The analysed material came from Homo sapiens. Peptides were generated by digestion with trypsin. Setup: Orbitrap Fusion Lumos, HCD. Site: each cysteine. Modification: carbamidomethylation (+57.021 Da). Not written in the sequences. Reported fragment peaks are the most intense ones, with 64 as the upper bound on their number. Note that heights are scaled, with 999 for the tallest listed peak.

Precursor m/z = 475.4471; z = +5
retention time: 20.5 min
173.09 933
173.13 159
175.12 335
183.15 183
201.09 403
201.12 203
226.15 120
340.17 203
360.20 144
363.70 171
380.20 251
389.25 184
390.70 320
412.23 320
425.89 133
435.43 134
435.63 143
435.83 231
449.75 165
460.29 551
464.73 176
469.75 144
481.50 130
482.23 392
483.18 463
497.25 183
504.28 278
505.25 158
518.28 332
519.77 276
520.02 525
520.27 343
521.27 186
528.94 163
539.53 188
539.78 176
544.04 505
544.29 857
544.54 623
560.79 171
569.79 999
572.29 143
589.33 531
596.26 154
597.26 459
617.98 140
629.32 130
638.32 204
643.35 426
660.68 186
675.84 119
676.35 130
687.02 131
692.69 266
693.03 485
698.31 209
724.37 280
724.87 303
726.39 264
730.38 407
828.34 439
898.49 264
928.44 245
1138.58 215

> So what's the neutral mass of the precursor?
Multiplying (m/z − 1.00728) by 5 gives a neutral mass of 2372.199 Da.

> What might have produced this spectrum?
AEPPKTHVTHHPLSDHEATLR
Est. probability: 0.99
Lower-ranked matches: none in contention

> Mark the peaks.
173.09 [a2] | 175.12 [y1] | 201.09 [b2] | 363.70 [y6^2+] | 380.20 [y10^3+] | 389.25 [y3] | 425.89 [y11^3+] | 435.43 [y19^5+] | 435.63 [y19^5+ isotope] | 435.83 [y19^5+ 2nd isotope] | 460.29 [y4] | 464.73 [y8^2+] | 505.25 [y13^3+] | 521.27 [y9^2+] | 560.79 [y10-H2O^2+] | 569.79 [y10^2+] | 589.33 [y5] | 629.32 [y11-H2O^2+] | 638.32 [y11^2+] | 692.69 [y18^3+] | 693.03 [y18^3+ isotope] | 726.39 [y6] | 928.44 [y8] | 1138.58 [y10]